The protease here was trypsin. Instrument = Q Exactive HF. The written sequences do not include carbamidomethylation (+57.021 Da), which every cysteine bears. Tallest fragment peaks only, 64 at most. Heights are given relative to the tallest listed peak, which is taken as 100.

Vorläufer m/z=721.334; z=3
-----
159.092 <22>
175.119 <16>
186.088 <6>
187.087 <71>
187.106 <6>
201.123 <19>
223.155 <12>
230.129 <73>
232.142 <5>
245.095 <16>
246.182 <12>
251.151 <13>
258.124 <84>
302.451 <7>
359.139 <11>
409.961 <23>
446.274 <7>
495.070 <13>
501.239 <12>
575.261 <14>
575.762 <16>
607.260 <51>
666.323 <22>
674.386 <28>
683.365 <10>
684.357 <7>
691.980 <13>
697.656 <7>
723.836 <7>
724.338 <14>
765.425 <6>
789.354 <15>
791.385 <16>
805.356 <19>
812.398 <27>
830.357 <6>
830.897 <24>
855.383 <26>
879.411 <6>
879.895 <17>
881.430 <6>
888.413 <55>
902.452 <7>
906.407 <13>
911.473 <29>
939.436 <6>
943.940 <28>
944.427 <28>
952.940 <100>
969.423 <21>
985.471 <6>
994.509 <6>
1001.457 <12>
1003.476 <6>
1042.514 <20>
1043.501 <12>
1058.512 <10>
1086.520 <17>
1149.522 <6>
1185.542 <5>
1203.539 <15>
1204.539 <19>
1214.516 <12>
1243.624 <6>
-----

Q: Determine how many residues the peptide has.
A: It has 17 residues.

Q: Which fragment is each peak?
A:
y2 +VK 246.182
y6 765.425
y9 +YCD 1203.539
y10++ +K 666.323
y11++ +D 723.836
y13++ +TL 830.897
y14++ +D 888.413
y15++ +E 952.940
y16+++ +W 697.656
b2 +AW 258.124
y9-H2O 1185.542
y14-H2O++ 879.411
y14-NH3++ 879.895
y15-H2O++ 943.940
y15-NH3++ 944.427
a2 230.129
immonium W 159.092
y9 isotope 1204.539

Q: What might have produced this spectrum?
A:
1) AWEDTLDKYCDREYAVK - 0.99